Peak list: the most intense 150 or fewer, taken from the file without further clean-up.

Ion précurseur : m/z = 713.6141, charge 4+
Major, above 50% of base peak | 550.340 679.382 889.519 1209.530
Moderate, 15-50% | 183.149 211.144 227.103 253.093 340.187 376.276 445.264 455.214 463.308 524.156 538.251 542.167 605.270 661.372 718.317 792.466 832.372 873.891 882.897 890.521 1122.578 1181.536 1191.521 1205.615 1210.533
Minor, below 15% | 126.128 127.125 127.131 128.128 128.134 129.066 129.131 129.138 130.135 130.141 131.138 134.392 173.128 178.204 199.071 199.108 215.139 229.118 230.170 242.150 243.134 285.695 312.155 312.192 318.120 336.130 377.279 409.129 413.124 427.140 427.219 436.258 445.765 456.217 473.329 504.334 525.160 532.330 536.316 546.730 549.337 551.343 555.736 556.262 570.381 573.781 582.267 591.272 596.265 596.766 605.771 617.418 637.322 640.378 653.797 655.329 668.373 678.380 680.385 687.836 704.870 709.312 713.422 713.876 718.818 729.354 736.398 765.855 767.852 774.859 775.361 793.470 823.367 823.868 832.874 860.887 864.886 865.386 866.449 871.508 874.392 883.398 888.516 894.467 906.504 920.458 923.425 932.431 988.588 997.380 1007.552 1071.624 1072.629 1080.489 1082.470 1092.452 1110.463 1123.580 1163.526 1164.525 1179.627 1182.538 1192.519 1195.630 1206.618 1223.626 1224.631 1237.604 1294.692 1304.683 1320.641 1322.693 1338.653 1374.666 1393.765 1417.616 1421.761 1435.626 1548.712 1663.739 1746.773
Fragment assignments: 376.276 = y(1) +K(+229.16) | 463.308 = y(2) +S | 550.340 = y(3) +S | 679.382 = y(4) +E | 792.466 = y(5) +L | 889.519 = y(6) +P | 445.264 = y(6)²⁺ | 988.588 = y(7) +V | 427.140 = b(3) +EC(+57.02)H | 542.167 = b(4) +D | 997.380 = b(8) | 1110.463 = b(9) +L | 555.736 = b(9)²⁺ | 1209.530 = b(10) +V | 605.270 = b(10)²⁺ | 653.797 = b(11)²⁺ +P | 1435.626 = b(12) +E | 718.317 = b(12)²⁺ | 1548.712 = b(13) +L | 774.859 = b(13)²⁺ | 1663.739 = b(14) +D | 832.372 = b(14)²⁺ | 882.897 = b(15)²⁺ +T | 932.431 = b(16)²⁺ +V | 532.330 = y(3)-H2O | 661.372 = y(4)-H2O | 436.258 = y(6)-H2O²⁺ | 409.129 = b(3)-H2O | 524.156 = b(4)-H2O | 1092.452 = b(9)-H2O | 546.730 = b(9)-H2O²⁺ | 1191.521 = b(10)-H2O | 596.265 = b(10)-H2O²⁺ | 1417.616 = b(12)-H2O | 709.312 = b(12)-H2O²⁺ | 765.855 = b(13)-H2O²⁺ | 823.367 = b(14)-H2O²⁺ | 1746.773 = b(15)-H2O | 873.891 = b(15)-H2O²⁺ | 923.425 = b(16)-H2O²⁺ | 1082.470 = a(9) | 1181.536 = a(10) | 183.149 = internal PL-CO | 199.108 = internal PE-CO | 211.144 = internal PL | 215.139 = internal EL-CO | 227.103 = internal PE | 229.118 = internal LD | 243.134 = internal EL | 253.093 = internal HD | 340.187 = internal PEL | 413.124 = internal C(+57.02)HD | 427.219 = internal PLES | 455.214 = internal PELD | 456.217 = internal PSDR | 556.262 = internal PELDT | 655.329 = internal PELDTV | 668.373 = internal PSDRLV | 230.170 = tag ion | 126.128 = reporter ion | 127.125 = reporter ion | 127.131 = reporter ion | 128.128 = reporter ion | 128.134 = reporter ion | 129.131 = reporter ion | 129.138 = reporter ion | 130.135 = reporter ion | 130.141 = reporter ion | 131.138 = reporter ion | 377.279 = y(1) M+1 | 445.765 = y(6)²⁺ M+1 | 525.160 = b(4)-H2O M+1 | 551.343 = y(3) M+1 | 596.766 = b(10)-H2O²⁺ M+1 | 605.771 = b(10)²⁺ M+1 | 680.385 = y(4) M+1 | 718.818 = b(12)²⁺ M+1 | 775.361 = b(13)²⁺ M+1 | 793.470 = y(5) M+1 | 823.868 = b(14)-H2O²⁺ M+1 | 832.874 = b(14)²⁺ M+1 | 874.392 = b(15)-H2O²⁺ M+1 | 883.398 = b(15)²⁺ M+1 | 890.521 = y(6) M+1 | 1182.538 = a(10) M+1 | 1192.519 = b(10)-H2O M+1 | 1210.533 = b(10) M+1
Interpretation: EC(+57.02)HDPSDRLVPELDTVVPLESSK(+229.16) [99%]
Mods: carbamidomethylation on C2 and a TMT 6/10/11-plex tag on K23
Elemental formula: C119[13C]4H200N31[15N]O43S
Mass error: +0.0 ppm
Intensity explained: 78%
Protein match: Propionyl-CoA carboxylase beta chain, mitochondrial (Pccb, Q99MN9)
Species: Mus musculus
Neutral mass: 2850.427 Da
Stretches of unproven order: E1-H3, P5-R8

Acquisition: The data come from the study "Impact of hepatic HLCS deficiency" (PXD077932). The sample comes from Mus musculus. Sample details: run type: fraction series; material: liver; genotype: Hlcs floxed; time: 24 h fasted; tmt mix: eGFP-injected control and iCre-injected Hlcs liver knockout; fraction: 19. Enzyme used for proteolysis: trypsin. Instrument: Orbitrap Fusion Lumos (fragmentation by HCD).